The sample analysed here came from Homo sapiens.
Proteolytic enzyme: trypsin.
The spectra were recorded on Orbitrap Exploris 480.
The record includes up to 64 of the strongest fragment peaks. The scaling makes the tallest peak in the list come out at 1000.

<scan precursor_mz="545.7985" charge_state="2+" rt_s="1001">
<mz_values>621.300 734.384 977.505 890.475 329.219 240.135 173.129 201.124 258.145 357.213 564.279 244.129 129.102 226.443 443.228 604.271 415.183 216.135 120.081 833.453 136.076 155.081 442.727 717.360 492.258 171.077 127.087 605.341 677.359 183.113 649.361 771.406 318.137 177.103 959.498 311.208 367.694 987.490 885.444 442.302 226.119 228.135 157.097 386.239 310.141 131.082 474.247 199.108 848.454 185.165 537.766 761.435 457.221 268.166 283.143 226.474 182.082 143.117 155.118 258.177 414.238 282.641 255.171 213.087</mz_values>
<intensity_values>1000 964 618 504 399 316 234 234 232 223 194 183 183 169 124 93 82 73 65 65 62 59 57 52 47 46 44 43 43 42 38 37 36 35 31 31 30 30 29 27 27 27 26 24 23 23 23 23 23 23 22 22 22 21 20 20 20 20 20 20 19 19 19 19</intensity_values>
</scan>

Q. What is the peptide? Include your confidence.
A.
#1 ISGVIGPYRE, probability 99%

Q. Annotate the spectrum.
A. 127.087 [int(GP-CO)], 129.102 [int(GV-CO)], 136.076 [immonium Y], 155.081 [int(GP)], 157.097 [int(GV)], 173.129 [a2], 183.113 [b2-H2O], 201.124 [b2], 226.119 [int(SGV-H2O)], 240.135 [b3-H2O], 244.129 [int(SGV)], 258.145 [b3], 268.166 [int(IGP)], 329.219 [a4], 357.213 [b4], 367.694 [y6^2+], 474.247 [int(GPYR)], 564.279 [y4], 604.271 [y5-NH3], 621.300 [y5], 717.360 [y6-NH3], 734.384 [y6], 833.453 [y7], 890.475 [y8], 959.498 [y9-H2O], 977.505 [y9]